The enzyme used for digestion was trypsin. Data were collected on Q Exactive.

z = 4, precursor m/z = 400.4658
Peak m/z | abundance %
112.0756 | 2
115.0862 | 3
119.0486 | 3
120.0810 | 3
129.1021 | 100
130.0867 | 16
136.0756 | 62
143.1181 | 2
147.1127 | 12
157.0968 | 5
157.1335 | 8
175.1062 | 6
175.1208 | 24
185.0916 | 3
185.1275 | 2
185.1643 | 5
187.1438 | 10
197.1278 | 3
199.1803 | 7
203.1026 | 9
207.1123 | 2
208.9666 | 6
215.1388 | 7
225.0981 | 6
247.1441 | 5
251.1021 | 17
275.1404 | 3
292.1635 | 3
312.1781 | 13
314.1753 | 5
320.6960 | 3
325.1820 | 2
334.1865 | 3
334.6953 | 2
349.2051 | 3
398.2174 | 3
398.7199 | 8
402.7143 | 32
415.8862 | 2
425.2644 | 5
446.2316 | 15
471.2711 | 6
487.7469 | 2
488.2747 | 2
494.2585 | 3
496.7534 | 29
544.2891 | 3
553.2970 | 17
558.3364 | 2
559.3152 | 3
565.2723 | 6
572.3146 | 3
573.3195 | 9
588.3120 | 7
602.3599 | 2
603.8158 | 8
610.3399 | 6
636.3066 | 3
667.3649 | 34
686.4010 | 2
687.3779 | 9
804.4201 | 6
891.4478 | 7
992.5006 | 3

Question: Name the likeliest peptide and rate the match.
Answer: YKTTITSHGGQIHR (near certain, 99%)

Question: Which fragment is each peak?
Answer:
* 136.0756 = imm Y
* 667.3649 = y6
* 402.7143 = y7++
* 496.7534 = y9++
* 175.1208 = y1
* 553.2970 = y10++
* 446.2316 = y8++
* 312.1781 = y2
* 187.1438 = int TI-CO
* 203.1026 = int TT
* 603.8158 = y11++
* 215.1388 = int TI
* 891.4478 = y8
* 175.1062 = int TT-CO
* 804.4201 = y7
* 610.3399 = y5
* 225.0981 = int SH
* 425.2644 = y3
* 334.1865 = y6++
* 398.2174 = b7++
* 197.1278 = int TI-H2O
* 544.2891 = y10-H2O++
* 494.2585 = b4
* 185.0916 = int TT-H2O
* 275.1404 = b2-NH3
* 992.5006 = y9
* 292.1635 = b2
* 487.7469 = y9-H2O++

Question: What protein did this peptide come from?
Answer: Small ribosomal subunit protein bS6 (rpsF, A0AA88Z6G7, Burkholderia cepacia), residues 25 to 38; the same sequence is also encoded elsewhere (other genes: 1).

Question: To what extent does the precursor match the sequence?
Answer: Using the theoretical m/z of 400.4654, one obtains an error of +1.0 ppm.

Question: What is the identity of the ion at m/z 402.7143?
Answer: Ion: y7++. m/z: 402.7143. Corresponds to the last 7 residues (HGGQIHR), charge 2+.

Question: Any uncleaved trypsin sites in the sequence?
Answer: Cleavage was missed after K2, for a total of 1.